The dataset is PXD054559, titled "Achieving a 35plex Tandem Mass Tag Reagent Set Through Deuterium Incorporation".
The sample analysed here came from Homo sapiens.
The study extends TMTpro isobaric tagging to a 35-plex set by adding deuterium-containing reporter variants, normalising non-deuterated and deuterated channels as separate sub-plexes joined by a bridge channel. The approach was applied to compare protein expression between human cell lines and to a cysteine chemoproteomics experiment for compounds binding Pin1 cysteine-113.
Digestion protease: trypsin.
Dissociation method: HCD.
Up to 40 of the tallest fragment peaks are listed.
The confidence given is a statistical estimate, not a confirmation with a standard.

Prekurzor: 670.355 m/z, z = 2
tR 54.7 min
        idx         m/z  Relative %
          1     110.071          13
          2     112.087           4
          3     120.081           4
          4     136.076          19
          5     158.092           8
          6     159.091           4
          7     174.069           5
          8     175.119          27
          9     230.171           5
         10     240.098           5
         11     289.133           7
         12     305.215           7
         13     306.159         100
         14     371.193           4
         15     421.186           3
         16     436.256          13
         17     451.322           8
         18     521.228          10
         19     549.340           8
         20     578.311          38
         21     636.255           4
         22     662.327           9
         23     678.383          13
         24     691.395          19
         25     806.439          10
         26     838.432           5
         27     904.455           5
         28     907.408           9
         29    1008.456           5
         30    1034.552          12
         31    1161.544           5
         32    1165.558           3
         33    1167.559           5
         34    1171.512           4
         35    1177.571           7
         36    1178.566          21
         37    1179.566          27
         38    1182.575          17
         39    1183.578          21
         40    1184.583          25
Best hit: (+304.21)-MLEQLDMR
Certainty: 99%
PTMs: a TMTpro tag on the N-terminus
Monoisotopic mass: 1338.6960 Da
Bond coverage: 7 of 7
Order not fixed by the main ion series: none
Marked peaks: 306.159 = y2, 175.119 = y1, 436.256 = b1, 678.383 = b3, 1034.552 = b6, 806.439 = b4, 662.327 = y5, 549.340 = b2, 158.092 = y1-NH3, 289.133 = y2-NH3, 305.215 = intact tag, 904.455 = y7, 371.193 = LEQ internal, 112.087 = immonium R-NH3, 421.186 = y3